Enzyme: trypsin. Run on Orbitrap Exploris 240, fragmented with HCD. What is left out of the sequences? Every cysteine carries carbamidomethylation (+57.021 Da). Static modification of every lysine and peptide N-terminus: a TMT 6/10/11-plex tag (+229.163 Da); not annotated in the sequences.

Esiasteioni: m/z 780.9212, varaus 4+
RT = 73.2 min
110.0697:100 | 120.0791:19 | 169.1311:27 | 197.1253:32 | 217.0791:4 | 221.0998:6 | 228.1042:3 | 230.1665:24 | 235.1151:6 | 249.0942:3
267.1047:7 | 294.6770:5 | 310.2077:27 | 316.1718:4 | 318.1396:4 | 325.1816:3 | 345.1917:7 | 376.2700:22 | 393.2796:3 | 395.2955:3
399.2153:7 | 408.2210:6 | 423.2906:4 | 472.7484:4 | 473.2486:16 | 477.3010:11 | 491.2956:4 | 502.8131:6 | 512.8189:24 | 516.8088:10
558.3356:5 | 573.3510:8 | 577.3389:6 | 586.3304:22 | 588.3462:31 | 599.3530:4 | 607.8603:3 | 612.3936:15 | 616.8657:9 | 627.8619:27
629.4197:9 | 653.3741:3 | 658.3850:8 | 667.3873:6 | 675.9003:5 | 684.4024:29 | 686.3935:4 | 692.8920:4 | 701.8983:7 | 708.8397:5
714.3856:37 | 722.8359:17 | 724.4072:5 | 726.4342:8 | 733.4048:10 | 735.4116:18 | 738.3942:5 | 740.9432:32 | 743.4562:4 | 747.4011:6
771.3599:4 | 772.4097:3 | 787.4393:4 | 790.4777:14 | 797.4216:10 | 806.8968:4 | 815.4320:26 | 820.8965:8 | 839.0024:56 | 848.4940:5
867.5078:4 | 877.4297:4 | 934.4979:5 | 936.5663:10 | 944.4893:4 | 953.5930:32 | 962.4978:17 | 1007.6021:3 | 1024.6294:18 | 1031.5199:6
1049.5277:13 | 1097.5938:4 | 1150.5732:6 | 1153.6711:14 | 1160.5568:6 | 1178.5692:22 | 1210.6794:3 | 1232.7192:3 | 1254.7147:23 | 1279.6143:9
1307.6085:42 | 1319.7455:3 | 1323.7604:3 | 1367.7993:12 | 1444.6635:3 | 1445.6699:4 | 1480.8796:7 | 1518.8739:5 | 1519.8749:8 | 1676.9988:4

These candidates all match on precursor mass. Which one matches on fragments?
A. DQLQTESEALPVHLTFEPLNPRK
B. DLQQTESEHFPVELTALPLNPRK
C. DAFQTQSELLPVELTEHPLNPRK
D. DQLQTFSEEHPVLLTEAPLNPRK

The answer is D.

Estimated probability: 0.99
Annotated peaks: 110.0697: imm H; 120.0791: imm F; 169.1311: internal PV-CO; 197.1253: internal PV; 217.0791: internal SE; 230.1665: tag ion; 235.1151: internal HP; 249.0942: internal EH-H2O; 267.1047: internal EH; 310.2077: internal PVL; 325.1816: internal PLN; 345.1917: b1; 376.2700: y1; 423.2906: internal PVLL; 473.2486: b2; 477.3010: y6++; 512.8189: y7++; 558.3356: a3; 577.3389: y8++; 586.3304: b3; 612.3936: y3-NH3; 627.8619: y9++; 629.4197: y3; 653.3741: internal PVLLTE; 684.4024: y10++; 686.3935: a4; 714.3856: b4; 722.8359: b10++; 726.4342: y4-NH3; 740.9432: y11++; 743.4562: y4; 771.3599: b11++; 787.4393: a5; 790.4777: y12++; 797.4216: b5-H2O; 815.4320: b5; 820.8965: b12++; 839.0024: y13++; 877.4297: b13++; 934.4979: a6; 936.5663: y6-NH3; 944.4893: b6-H2O; 953.5930: y6; 962.4978: b6; 1007.6021: y7-NH3; 1024.6294: y7; 1031.5199: b7-H2O; 1049.5277: b7; 1150.5732: a8; 1153.6711: y8; 1160.5568: b8-H2O; 1178.5692: b8; 1254.7147: y9; 1279.6143: a9; 1307.6085: b9; 1367.7993: y10; 1444.6635: b10; 1445.6699: b10 isotope; 1480.8796: y11; 1676.9988: y13